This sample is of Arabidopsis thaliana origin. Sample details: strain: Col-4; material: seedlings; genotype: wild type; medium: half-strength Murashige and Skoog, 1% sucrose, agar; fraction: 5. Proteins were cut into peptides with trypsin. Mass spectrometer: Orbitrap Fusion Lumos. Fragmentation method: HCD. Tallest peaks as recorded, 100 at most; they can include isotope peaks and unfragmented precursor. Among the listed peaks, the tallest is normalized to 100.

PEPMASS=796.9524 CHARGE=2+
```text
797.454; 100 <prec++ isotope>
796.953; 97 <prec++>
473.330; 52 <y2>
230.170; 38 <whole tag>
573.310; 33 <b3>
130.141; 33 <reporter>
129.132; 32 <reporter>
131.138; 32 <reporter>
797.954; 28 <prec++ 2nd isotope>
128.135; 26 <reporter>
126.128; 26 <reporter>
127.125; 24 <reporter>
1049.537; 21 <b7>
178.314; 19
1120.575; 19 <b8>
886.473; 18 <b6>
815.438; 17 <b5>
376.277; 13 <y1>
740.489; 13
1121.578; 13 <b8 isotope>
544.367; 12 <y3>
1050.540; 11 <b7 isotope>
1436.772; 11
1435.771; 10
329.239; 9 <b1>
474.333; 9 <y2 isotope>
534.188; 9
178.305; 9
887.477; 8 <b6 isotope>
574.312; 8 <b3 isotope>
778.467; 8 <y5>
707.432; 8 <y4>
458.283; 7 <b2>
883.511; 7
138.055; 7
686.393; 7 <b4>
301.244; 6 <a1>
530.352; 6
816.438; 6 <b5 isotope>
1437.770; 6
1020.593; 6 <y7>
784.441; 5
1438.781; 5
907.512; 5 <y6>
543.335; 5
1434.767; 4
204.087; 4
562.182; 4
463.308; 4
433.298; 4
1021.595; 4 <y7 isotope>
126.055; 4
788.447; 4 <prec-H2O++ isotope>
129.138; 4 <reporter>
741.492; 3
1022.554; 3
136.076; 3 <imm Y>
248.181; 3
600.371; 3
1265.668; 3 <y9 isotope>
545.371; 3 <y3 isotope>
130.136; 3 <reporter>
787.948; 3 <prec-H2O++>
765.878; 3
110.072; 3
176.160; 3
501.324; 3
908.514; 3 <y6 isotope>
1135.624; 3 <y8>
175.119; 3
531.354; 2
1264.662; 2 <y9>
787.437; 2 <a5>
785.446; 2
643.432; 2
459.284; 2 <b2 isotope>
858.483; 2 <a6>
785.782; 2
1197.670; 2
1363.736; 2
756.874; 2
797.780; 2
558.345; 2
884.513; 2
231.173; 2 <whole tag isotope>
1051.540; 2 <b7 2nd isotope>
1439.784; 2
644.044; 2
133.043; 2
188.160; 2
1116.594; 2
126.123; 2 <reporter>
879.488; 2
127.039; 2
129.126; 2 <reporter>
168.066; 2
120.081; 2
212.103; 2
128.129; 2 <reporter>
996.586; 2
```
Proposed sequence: (+229.16)-VEDIEAYAPK(+229.16) (near certain)
Modified residues: a TMT 6/10/11-plex tag on the N-terminus and a TMT 6/10/11-plex tag on K10 | Calculated mass: 1591.8863 Da | Error: +2.5 ppm | Bond coverage: 9 of 9 | Neutral mass: 1591.890 Da